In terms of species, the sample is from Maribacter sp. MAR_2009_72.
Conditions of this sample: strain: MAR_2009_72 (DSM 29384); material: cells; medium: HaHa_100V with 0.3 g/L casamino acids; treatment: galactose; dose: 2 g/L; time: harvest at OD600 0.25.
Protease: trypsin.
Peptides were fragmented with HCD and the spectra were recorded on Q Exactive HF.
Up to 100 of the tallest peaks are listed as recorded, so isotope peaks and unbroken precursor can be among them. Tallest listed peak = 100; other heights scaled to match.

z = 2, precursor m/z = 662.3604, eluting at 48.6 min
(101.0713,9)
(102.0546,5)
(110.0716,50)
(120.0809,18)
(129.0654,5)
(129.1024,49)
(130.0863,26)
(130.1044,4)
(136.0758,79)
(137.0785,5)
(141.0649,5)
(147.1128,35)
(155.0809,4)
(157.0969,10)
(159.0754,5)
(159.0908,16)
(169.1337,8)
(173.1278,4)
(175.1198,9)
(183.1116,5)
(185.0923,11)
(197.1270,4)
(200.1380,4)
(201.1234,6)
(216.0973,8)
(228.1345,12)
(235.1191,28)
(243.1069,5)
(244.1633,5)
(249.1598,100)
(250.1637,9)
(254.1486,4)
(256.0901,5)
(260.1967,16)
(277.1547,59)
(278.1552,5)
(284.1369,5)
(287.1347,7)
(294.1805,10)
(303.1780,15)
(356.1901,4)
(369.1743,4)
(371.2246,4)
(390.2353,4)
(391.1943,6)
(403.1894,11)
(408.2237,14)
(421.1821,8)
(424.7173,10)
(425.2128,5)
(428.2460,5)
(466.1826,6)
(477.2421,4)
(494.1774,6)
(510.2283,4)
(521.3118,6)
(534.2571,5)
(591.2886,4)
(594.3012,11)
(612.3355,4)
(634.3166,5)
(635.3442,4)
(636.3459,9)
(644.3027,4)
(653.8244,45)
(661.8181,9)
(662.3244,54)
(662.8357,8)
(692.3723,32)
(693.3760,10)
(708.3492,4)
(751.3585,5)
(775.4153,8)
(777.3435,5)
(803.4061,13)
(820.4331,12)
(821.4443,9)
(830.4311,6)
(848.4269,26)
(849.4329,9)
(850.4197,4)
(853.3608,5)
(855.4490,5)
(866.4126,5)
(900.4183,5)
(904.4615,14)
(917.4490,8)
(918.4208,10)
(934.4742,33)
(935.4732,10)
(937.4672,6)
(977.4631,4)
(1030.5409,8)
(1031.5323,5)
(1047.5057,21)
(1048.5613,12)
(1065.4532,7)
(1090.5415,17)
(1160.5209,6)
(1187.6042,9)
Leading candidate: LYLNQGNLNFK
Match probability: 90%
Modified residues: none
Molecular formula: C61H94N16O17
Calculated mass: 1322.6983 Da
Explained intensity: 48%
Cleavages seen: 9 of 10
Interpreted peaks: imm. Q at 101.07, imm. F at 120.08, y1-H2O at 129.10, y1-NH3 at 130.09, y1-H2O isotope at 130.10, imm. Y at 136.08, imm. Y isotope at 137.08, y1 at 147.11, internal-LN-CO at 200.14, internal-LN at 228.13, internal-NQ at 243.11, a2 at 249.16, a2 isotope at 250.16, b2 at 277.15, b2 isotope at 278.16, y2 at 294.18, internal-LNQ at 356.19, b3 at 390.24, y3-NH3 at 391.19, y3 at 408.22, y4 at 521.31, y5 at 635.34, y6 at 692.37, y6 isotope at 693.38, a7 at 775.42, b7 at 803.41, y7 at 820.43, y8-NH3 at 917.45, y8 at 934.47, y8 isotope at 935.47, b9 at 1030.54